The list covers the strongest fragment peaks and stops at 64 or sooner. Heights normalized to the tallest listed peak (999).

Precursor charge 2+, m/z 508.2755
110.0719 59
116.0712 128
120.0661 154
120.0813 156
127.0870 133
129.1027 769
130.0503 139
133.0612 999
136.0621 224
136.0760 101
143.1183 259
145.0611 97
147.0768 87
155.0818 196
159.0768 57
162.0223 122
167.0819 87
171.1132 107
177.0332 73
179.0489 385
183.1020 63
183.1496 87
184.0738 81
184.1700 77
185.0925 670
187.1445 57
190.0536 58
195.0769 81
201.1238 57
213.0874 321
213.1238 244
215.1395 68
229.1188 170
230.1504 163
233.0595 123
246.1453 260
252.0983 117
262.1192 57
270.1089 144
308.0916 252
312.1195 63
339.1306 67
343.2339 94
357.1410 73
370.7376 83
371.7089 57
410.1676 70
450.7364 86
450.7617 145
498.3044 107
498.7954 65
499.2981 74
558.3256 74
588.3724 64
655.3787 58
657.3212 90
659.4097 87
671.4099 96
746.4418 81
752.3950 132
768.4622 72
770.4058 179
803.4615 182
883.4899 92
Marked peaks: 133.0612 y(1), 246.1453 y(2), 588.3724 y(5), 659.4097 y(6), 746.4418 y(7), 803.4615 y(8), 450.7617 y(9)^2+, 213.0874 b(2), 270.1089 b(3), 357.1410 b(4), 657.3212 b(7), 770.4058 b(8), 883.4899 b(9), 229.1188 y(2)-NH3, 195.0769 b(2)-H2O, 252.0983 b(3)-H2O, 339.1306 b(4)-H2O, 410.1676 b(5)-H2O, 752.3950 b(8)-H2O, 185.0925 a(2), 127.0870 int PG-CO, 145.0611 int GS, 155.0818 int PG, 159.0768 int SA, 187.1445 int TI-CO, 215.1395 int TI, 230.1504 int KT, 343.2339 int KTI
Possible peptides:
1) DPGSAKTILN (confidence 0.99)
PTMs: none; Molecular formula: C43H74N12O16; Error: +1.8 ppm; Explained intensity: 51%; Species: Mus musculus; Order taken from the database: K6-T7

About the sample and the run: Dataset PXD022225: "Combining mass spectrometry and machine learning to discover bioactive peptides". Source organism: Mus musculus. These peptides were analyzed without prior protease digestion. Peptide fragmentation: HCD.